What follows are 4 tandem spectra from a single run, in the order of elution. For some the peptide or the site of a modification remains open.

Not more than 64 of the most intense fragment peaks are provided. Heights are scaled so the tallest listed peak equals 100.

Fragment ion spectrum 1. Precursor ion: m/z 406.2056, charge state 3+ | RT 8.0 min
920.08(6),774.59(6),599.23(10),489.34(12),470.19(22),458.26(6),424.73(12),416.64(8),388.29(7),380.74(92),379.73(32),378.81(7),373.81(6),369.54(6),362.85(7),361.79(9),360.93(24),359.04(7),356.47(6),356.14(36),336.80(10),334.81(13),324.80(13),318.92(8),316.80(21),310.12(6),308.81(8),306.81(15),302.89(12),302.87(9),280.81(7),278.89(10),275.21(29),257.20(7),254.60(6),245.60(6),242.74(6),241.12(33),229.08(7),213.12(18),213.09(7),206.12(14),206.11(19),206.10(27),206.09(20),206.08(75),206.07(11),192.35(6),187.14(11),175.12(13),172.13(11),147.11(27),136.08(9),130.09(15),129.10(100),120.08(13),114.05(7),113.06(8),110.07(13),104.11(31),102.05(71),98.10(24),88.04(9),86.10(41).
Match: (+26.02)-VDDNEETIKK, probability 0.90
Ions assigned:
920.08(6) = unknown,774.59(6) = unknown,599.23(10) = b5,489.34(12) = y4,470.19(22) = b4,458.26(6) = unknown,424.73(12) = unknown,416.64(8) = unknown,388.29(7) = y3,380.74(92) = unknown,379.73(32) = unknown,378.81(7) = unknown,373.81(6) = unknown,369.54(6) = unknown,362.85(7) = unknown,361.79(9) = unknown,360.93(24) = unknown,359.04(7) = unknown,356.47(6) = unknown,356.14(36) = b3,336.80(10) = unknown,334.81(13) = unknown,324.80(13) = unknown,318.92(8) = unknown,316.80(21) = unknown,310.12(6) = unknown,308.81(8) = unknown,306.81(15) = unknown,302.89(12) = unknown,302.87(9) = unknown,280.81(7) = unknown,278.89(10) = unknown,275.21(29) = y2,257.20(7) = y2-H2O,254.60(6) = unknown,245.60(6) = unknown,242.74(6) = unknown,241.12(33) = b2,229.08(7) = unknown,213.12(18) = a2,213.09(7) = unknown,206.12(14) = unknown,206.11(19) = unknown,206.10(27) = unknown,206.09(20) = unknown,206.08(75) = unknown,206.07(11) = unknown,192.35(6) = unknown,187.14(11) = unknown,175.12(13) = unknown,172.13(11) = unknown,147.11(27) = y1,136.08(9) = unknown,130.09(15) = y1-NH3,129.10(100) = y1-H2O,120.08(13) = unknown,114.05(7) = unknown,113.06(8) = unknown,110.07(13) = unknown,104.11(31) = unknown,102.05(71) = imm(E),98.10(24) = a1,88.04(9) = imm(D),86.10(41) = imm(L/I).

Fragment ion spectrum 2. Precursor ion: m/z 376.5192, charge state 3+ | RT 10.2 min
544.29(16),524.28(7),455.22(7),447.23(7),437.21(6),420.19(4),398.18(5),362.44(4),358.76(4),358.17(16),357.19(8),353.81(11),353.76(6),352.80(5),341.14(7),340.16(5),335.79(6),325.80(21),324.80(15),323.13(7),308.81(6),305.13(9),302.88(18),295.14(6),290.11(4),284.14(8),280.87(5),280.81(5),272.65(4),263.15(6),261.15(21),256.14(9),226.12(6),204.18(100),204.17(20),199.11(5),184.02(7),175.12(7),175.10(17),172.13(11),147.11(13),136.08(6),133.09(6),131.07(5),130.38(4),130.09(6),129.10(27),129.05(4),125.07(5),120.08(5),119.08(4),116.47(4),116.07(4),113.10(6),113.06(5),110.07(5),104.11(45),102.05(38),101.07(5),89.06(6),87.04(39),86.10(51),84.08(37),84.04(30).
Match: KNN(+0.98)PEPWNK, probability 0.60; else KN(+0.98)NPEPWNK, probability 0.30
Ions assigned for the leading candidate:
544.29(16) = y4,524.28(7) = unknown,455.22(7) = b4,447.23(7) = y3,437.21(6) = b4-H2O,420.19(4) = unknown,398.18(5) = unknown,362.44(4) = unknown,358.76(4) = unknown,358.17(16) = b3,357.19(8) = unknown,353.81(11) = unknown,353.76(6) = unknown,352.80(5) = unknown,341.14(7) = b3-NH3,340.16(5) = b3-H2O,335.79(6) = unknown,325.80(21) = unknown,324.80(15) = unknown,323.13(7) = unknown,308.81(6) = unknown,305.13(9) = unknown,302.88(18) = unknown,295.14(6) = unknown,290.11(4) = unknown,284.14(8) = unknown,280.87(5) = unknown,280.81(5) = unknown,272.65(4) = y4^2+,263.15(6) = unknown,261.15(21) = y2,256.14(9) = unknown,226.12(6) = b2-NH3,204.18(100) = unknown,204.17(20) = unknown,199.11(5) = unknown,184.02(7) = unknown,175.12(7) = unknown,175.10(17) = unknown,172.13(11) = unknown,147.11(13) = y1,136.08(6) = unknown,133.09(6) = unknown,131.07(5) = unknown,130.38(4) = unknown,130.09(6) = y1-NH3,129.10(27) = y1-H2O,129.05(4) = unknown,125.07(5) = unknown,120.08(5) = unknown,119.08(4) = unknown,116.47(4) = unknown,116.07(4) = unknown,113.10(6) = unknown,113.06(5) = unknown,110.07(5) = unknown,104.11(45) = unknown,102.05(38) = imm(E),101.07(5) = unknown,89.06(6) = unknown,87.04(39) = unknown,86.10(51) = unknown,84.08(37) = imm(K-NH3),84.04(30) = imm(E-H2O).

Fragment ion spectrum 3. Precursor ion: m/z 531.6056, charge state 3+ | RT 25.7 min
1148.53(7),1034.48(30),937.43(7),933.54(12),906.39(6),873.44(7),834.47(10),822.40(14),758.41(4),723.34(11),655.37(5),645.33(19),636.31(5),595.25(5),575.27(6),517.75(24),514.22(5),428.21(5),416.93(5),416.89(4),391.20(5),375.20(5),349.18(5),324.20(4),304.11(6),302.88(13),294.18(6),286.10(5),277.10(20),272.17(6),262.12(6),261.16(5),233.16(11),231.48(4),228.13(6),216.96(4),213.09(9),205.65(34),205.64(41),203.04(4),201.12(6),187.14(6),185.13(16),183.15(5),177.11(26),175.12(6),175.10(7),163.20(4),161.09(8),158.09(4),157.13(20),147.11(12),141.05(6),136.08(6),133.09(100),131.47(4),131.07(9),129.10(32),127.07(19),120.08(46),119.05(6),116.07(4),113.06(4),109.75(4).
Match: LALFNPDVSW(+31.99)DRK, probability 0.85
Ions assigned:
1148.53(7) = y9,1034.48(30) = y8,937.43(7) = y7,933.54(12) = unknown,906.39(6) = unknown,873.44(7) = unknown,834.47(10) = unknown,822.40(14) = y6,758.41(4) = unknown,723.34(11) = y5,655.37(5) = unknown,645.33(19) = unknown,636.31(5) = y4,595.25(5) = unknown,575.27(6) = unknown,517.75(24) = y8^2+,514.22(5) = unknown,428.21(5) = unknown,416.93(5) = unknown,416.89(4) = unknown,391.20(5) = unknown,375.20(5) = internal LFN,349.18(5) = unknown,324.20(4) = unknown,304.11(6) = unknown,302.88(13) = unknown,294.18(6) = unknown,286.10(5) = unknown,277.10(20) = unknown,272.17(6) = unknown,262.12(6) = unknown,261.16(5) = unknown,233.16(11) = unknown,231.48(4) = unknown,228.13(6) = unknown,216.96(4) = unknown,213.09(9) = unknown,205.65(34) = unknown,205.64(41) = unknown,203.04(4) = unknown,201.12(6) = unknown,187.14(6) = unknown,185.13(16) = b2,183.15(5) = unknown,177.11(26) = unknown,175.12(6) = unknown,175.10(7) = unknown,163.20(4) = unknown,161.09(8) = unknown,158.09(4) = unknown,157.13(20) = a2,147.11(12) = y1,141.05(6) = unknown,136.08(6) = unknown,133.09(100) = unknown,131.47(4) = unknown,131.07(9) = unknown,129.10(32) = y1-H2O,127.07(19) = unknown,120.08(46) = imm(F),119.05(6) = unknown,116.07(4) = unknown,113.06(4) = unknown,109.75(4) = unknown.

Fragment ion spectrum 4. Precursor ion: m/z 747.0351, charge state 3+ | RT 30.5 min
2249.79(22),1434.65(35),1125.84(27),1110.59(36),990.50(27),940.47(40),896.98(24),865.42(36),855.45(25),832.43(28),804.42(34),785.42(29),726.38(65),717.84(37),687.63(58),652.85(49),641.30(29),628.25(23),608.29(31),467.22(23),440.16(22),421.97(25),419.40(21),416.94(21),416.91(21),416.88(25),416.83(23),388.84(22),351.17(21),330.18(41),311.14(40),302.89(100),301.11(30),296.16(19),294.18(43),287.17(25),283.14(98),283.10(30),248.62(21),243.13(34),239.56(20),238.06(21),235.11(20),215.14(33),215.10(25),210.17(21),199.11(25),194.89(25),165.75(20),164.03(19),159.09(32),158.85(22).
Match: FSLYPPVPGQESSLQWAGM(+15.99)K via the M+1 peak, probability 0.60
Ions assigned:
2249.79(22) = unknown,1434.65(35) = y13,1125.84(27) = unknown,1110.59(36) = unknown,990.50(27) = unknown,940.47(40) = unknown,896.98(24) = unknown,865.42(36) = unknown,855.45(25) = unknown,832.43(28) = unknown,804.42(34) = b7,785.42(29) = y7-CH4SO,726.38(65) = unknown,717.84(37) = y13^2+,687.63(58) = unknown,652.85(49) = unknown,641.30(29) = unknown,628.25(23) = unknown,608.29(31) = y5,467.22(23) = unknown,440.16(22) = unknown,421.97(25) = unknown,419.40(21) = unknown,416.94(21) = unknown,416.91(21) = unknown,416.88(25) = unknown,416.83(23) = unknown,388.84(22) = unknown,351.17(21) = y3,330.18(41) = b3-H2O,311.14(40) = unknown,302.89(100) = unknown,301.11(30) = unknown,296.16(19) = unknown,294.18(43) = unknown,287.17(25) = y3-CH4SO,283.14(98) = unknown,283.10(30) = unknown,248.62(21) = unknown,243.13(34) = unknown,239.56(20) = unknown,238.06(21) = unknown,235.11(20) = b2,215.14(33) = unknown,215.10(25) = unknown,210.17(21) = unknown,199.11(25) = unknown,194.89(25) = unknown,165.75(20) = unknown,164.03(19) = unknown,159.09(32) = imm(W),158.85(22) = unknown.

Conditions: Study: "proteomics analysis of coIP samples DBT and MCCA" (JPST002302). Source organism: Mus musculus. Sample conditions: genotype: wild type; treatment: anti-DBT antibody pull-down. Protease used: trypsin. Acquisition: HCD on Q Exactive.